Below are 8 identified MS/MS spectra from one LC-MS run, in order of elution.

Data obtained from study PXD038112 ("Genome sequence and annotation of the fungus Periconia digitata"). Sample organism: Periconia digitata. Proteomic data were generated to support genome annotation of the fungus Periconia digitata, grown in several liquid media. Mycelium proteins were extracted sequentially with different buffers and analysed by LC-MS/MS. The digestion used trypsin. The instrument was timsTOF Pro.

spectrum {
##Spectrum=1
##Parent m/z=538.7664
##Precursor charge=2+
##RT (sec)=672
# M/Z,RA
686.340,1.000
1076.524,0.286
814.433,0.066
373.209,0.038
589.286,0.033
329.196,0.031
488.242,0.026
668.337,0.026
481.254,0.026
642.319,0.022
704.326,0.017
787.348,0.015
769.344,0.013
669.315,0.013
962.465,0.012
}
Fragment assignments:
m/z 589.286: y5
m/z 686.340: y6
m/z 814.433: y7
m/z 481.254: y8++
m/z 488.242: b4
m/z 704.326: b6
m/z 668.337: y6-H2O
m/z 669.315: y6-NH3
m/z 787.348: b7-H2O
m/z 1076.524: prec
Interpretation: DFKPTDTPR (0.99)
Elemental formula: C47H73N13O16
Precursor mass error: -10.7 ppm
Explained intensity: 93%
Protein match: Probable aspartate--tRNA ligase, cytoplasmic (PDIGIT_LOCUS10912, A0A9W4UML4)

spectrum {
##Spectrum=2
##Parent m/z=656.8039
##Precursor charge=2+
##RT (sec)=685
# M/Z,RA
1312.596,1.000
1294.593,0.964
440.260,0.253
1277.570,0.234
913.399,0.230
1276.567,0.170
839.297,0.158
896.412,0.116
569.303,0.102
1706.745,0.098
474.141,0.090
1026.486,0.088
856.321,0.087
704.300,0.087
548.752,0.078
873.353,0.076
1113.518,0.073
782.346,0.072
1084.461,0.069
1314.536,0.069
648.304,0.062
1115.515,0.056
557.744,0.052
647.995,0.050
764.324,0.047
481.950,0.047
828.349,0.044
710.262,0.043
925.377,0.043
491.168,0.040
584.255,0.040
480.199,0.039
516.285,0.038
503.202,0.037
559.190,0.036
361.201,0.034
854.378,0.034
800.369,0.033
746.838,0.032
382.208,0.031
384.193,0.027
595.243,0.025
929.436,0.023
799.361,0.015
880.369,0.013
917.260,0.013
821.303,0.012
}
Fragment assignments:
m/z 440.260: y4
m/z 569.303: y5
m/z 799.361: y7
m/z 913.399: y8
m/z 1026.486: y9
m/z 1113.518: y10
m/z 873.353: b8
m/z 548.752: y10-NH3++
m/z 382.208: b4-H2O
m/z 856.321: b8-NH3
m/z 648.304: prec-NH3++
Interpretation: QASLNDDEPPAR (0.99)
Elemental formula: C53H85N17O22
Precursor mass error: -9.3 ppm
Explained intensity: 22%
Protein match: non-specific serine/threonine protein kinase (PDIGIT_LOCUS893, A0A9W4U1U8)

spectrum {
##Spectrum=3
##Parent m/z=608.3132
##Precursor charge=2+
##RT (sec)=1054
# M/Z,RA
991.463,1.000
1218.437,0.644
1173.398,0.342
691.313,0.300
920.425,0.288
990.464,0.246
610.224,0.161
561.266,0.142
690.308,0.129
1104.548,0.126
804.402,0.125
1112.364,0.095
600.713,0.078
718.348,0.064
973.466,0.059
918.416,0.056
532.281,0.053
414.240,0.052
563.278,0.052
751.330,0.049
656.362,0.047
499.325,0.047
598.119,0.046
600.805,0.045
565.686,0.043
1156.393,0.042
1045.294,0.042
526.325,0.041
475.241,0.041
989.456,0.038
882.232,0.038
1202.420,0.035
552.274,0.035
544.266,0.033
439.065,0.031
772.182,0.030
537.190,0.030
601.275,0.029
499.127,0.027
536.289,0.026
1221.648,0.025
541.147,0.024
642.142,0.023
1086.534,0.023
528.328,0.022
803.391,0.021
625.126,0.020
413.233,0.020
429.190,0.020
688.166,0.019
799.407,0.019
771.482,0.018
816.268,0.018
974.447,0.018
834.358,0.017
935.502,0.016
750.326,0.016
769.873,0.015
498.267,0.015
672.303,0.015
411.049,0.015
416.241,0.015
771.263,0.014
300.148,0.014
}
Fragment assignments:
m/z 561.266: y5
m/z 690.308: y6
m/z 803.391: y7
m/z 918.416: y8
m/z 989.456: y9
m/z 413.233: b4
m/z 526.325: b5
m/z 799.407: b8
m/z 672.303: y6-H2O
Interpretation: ILADIESGNQR (0.90)
Elemental formula: C50H86N16O19
Precursor mass error: -11.2 ppm
Explained intensity: 9%
Protein match: Uncharacterized protein (PDIGIT_LOCUS7175, A0A9W4UFV2)

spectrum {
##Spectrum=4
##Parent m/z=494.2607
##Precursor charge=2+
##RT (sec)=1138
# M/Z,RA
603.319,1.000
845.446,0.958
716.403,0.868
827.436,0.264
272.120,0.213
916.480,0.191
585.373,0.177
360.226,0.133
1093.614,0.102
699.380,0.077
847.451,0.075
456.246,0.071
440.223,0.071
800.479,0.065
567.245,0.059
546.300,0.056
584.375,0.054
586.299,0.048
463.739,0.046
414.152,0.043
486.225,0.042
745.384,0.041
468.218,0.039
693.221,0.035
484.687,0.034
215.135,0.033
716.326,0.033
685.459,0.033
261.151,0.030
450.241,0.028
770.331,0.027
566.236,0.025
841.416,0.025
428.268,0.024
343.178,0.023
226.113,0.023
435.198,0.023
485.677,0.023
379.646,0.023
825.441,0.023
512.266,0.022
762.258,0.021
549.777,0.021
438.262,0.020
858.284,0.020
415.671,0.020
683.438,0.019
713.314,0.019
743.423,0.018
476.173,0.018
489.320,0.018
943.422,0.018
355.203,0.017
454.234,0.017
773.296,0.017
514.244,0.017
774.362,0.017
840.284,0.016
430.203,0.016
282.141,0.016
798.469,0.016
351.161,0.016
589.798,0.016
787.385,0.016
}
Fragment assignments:
m/z 261.151: y2
m/z 360.226: y3
m/z 546.300: y4
m/z 603.319: y5
m/z 716.403: y6
m/z 845.446: y7
m/z 916.480: y8
m/z 272.120: b3
m/z 841.416: b8
m/z 586.299: y5-NH3
m/z 699.380: y6-NH3
m/z 827.436: y7-H2O
Interpretation: AAEIGWVNK (0.99)
Elemental formula: C45H70N12O13
Precursor mass error: -11.8 ppm
Explained intensity: 69%
Protein match: Enoyl-CoA hydratase (PDIGIT_LOCUS13730, A0A9W4XTY1)

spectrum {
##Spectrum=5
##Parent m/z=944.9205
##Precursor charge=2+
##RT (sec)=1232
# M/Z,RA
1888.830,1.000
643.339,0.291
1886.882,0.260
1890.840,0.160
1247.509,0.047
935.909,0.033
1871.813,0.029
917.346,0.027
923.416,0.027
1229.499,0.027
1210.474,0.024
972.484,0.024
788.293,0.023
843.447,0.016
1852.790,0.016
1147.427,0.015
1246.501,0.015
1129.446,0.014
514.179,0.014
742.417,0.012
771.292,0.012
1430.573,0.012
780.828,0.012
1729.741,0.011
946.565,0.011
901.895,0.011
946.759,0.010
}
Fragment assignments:
m/z 643.339: y5
m/z 742.417: y6
m/z 843.447: y7
m/z 972.484: y8
m/z 788.293: b7
m/z 917.346: b8
m/z 1147.427: b10
m/z 1246.501: b11
m/z 514.179: b5-H2O
m/z 771.292: b7-NH3
m/z 1129.446: b10-H2O
m/z 1229.499: b11-NH3
m/z 935.909: prec-H2O++
m/z 1888.830: prec
Interpretation: ESEGEQQEETVPEELR (0.90)
Elemental formula: C76H121N21O35
Precursor mass error: -3.7 ppm
Explained intensity: 71%
Protein match: UBC core domain-containing protein (PDIGIT_LOCUS5377, A0A9W4UAH3)

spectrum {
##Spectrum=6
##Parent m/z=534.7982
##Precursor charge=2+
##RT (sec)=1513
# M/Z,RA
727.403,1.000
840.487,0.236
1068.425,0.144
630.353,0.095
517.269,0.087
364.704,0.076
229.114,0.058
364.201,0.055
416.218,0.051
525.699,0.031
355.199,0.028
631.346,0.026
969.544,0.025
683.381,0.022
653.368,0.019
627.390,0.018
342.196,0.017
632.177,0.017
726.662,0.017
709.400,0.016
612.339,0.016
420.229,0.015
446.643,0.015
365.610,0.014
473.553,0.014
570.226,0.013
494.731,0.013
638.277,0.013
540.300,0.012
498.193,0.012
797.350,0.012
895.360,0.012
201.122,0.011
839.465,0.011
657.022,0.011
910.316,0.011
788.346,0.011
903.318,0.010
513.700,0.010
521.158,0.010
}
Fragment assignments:
m/z 416.218: y4
m/z 517.269: y5
m/z 630.353: y6
m/z 727.403: y7
m/z 364.201: y7++
m/z 840.487: y8
m/z 969.544: y9
m/z 229.114: b2
m/z 342.196: b3
m/z 612.339: y6-H2O
m/z 709.400: y7-H2O
m/z 355.199: y7-H2O++
m/z 201.122: a2
Interpretation: VEIPLTPGSR (0.99)
Elemental formula: C47H81N13O15
Precursor mass error: -14.6 ppm
Explained intensity: 74%
Protein match: Arrestin C-terminal-like domain-containing protein (PDIGIT_LOCUS14455, A0A9W4UUM9)

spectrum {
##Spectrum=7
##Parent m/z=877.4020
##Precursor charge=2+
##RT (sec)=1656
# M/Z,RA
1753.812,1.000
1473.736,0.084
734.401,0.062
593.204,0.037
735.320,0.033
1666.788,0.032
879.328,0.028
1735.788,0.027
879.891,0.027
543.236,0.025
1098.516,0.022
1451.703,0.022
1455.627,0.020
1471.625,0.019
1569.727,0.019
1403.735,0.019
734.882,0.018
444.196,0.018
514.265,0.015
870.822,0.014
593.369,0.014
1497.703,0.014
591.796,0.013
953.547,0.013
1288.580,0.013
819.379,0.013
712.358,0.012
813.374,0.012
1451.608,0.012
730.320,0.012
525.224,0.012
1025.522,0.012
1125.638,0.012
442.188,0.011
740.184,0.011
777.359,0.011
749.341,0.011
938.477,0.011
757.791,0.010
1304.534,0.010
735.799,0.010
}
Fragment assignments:
m/z 593.369: y5
m/z 938.477: y8
m/z 1098.516: y9
m/z 1569.727: y14
m/z 1666.788: y15
m/z 442.188: b5
m/z 543.236: b6
m/z 525.224: b6-H2O
m/z 1753.812: prec
Interpretation: SPAGETIC[Carbamidomethyl]NAC[Carbamidomethyl]GLYLK (0.90)
Elemental formula: C74H120N20O25S2
Precursor mass error: -16.0 ppm
Explained intensity: 64%
Protein match: GATA-type domain-containing protein (PDIGIT_LOCUS15401, A0A9W4UTS0)

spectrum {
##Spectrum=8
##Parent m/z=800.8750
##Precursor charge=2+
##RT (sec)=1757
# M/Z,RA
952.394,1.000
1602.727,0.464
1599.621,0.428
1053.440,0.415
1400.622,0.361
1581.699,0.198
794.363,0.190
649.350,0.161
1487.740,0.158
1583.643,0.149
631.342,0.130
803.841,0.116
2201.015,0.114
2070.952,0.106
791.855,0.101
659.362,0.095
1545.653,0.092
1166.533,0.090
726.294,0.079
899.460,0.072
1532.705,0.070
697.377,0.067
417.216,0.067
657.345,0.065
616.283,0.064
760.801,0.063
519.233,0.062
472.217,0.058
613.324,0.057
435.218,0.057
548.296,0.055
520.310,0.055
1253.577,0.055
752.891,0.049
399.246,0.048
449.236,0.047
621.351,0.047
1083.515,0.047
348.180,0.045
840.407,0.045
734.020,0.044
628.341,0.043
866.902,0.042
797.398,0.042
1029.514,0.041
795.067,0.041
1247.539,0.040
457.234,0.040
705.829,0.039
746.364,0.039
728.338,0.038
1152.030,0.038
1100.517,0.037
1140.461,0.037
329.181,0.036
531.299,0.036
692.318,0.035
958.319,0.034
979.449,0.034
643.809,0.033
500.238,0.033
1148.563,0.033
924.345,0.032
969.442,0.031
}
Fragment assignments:
m/z 726.294: y6
m/z 952.394: y8
m/z 1053.440: y9
m/z 1166.533: y10
m/z 1253.577: y11
m/z 1400.622: y12
m/z 435.218: b4
m/z 548.296: b5
m/z 649.350: b6
m/z 417.216: b4-H2O
m/z 631.342: b6-H2O
m/z 520.310: a5
m/z 791.855: prec-H2O++
m/z 449.236: int. FSIT
Interpretation: TVFSITPEYEGDSR (0.90)
Elemental formula: C70H105N17O26
Precursor mass error: -3.9 ppm
Explained intensity: 41%
Protein match: Uncharacterized protein (PDIGIT_LOCUS4655, A0A9W4XNJ0)